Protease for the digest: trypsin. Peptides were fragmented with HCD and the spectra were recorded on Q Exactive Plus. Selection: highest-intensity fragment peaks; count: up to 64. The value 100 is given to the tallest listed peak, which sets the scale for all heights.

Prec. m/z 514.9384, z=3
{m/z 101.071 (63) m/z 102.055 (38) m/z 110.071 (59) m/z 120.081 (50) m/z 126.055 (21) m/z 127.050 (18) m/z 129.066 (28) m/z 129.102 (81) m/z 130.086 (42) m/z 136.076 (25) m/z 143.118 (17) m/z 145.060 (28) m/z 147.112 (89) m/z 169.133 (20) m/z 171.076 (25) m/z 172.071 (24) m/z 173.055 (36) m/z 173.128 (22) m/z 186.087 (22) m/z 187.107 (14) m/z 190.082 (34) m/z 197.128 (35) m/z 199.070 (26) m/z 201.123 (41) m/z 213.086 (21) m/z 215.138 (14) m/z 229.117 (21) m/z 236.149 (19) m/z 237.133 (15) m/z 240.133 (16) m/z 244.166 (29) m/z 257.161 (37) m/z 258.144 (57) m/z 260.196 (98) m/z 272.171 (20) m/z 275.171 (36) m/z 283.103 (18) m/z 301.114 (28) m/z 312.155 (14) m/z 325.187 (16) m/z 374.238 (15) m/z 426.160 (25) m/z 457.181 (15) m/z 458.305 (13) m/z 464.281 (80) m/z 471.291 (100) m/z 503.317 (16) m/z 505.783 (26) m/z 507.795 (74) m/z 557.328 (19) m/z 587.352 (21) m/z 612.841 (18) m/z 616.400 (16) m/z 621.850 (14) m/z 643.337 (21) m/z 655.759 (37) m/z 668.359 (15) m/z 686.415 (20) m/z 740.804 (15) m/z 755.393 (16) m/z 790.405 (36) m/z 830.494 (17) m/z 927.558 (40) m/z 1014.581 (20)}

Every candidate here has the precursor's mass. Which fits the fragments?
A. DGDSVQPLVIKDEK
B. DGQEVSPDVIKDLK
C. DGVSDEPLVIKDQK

Choice B, DGQEVSPDVIKDLK.

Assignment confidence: high
Peak identities: 101.071 is imm Q, 102.055 is imm E, 129.102 is y1-H2O, 130.086 is y1-NH3, 145.060 is a2, 147.112 is y1, 173.055 is b2, 260.196 is y2, 283.103 is b3-H2O, 301.114 is b3, 312.155 is internal PDV, 464.281 is y8(2+), 503.317 is y4, 507.795 is y9(2+), 557.328 is y10(2+), 612.841 is y11-H2O(2+), 616.400 is y5, 621.850 is y11(2+), 668.359 is internal PDVIKD, 830.494 is y7, 927.558 is y8, 1014.581 is y9